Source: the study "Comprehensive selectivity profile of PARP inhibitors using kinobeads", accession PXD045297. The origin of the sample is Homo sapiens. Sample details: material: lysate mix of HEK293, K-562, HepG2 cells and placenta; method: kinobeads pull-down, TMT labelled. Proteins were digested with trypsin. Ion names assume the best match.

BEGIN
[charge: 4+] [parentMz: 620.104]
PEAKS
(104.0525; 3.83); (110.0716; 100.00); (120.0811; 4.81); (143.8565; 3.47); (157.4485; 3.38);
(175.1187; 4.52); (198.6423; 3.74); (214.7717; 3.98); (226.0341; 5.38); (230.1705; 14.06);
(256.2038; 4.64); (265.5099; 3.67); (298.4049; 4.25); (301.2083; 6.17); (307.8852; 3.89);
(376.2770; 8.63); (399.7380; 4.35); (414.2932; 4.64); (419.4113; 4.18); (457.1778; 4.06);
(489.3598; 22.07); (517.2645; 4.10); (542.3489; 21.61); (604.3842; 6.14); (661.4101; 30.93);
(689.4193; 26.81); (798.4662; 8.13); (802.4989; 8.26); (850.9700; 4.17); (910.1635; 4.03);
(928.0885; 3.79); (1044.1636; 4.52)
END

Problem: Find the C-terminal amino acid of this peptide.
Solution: The residue is lysine (K).

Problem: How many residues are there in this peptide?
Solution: Peptide length = 18 residues.

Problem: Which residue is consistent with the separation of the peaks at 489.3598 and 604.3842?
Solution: Difference 115.0244, in line with aspartate (D) (residue mass 115.0269).

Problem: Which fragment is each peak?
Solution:
* 110.0716 = Imm-H
* 661.4101 = y4
* 689.4193 = b4
* 489.3598 = y2
* 542.3489 = b3
* 230.1705 = intact tag
* 376.2770 = y1
* 802.4989 = b5
* 798.4662 = y5
* 301.2083 = b1
* 604.3842 = y3
* 120.0811 = Imm-F
* 414.2932 = b2
* 399.7380 = y5++

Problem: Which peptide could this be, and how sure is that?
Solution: [+229.1629]-AIQFLHQDSPSLIHGDIK[+229.1629] - confident

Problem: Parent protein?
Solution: Interleukin-1 receptor-associated kinase 1 (IRAK1, P51617), residues 325 to 342.

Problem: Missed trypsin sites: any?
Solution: No, none.

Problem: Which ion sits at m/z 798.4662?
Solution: m/z 798.4662 is y5: the last 5 residues (HGDIK), charge 1+.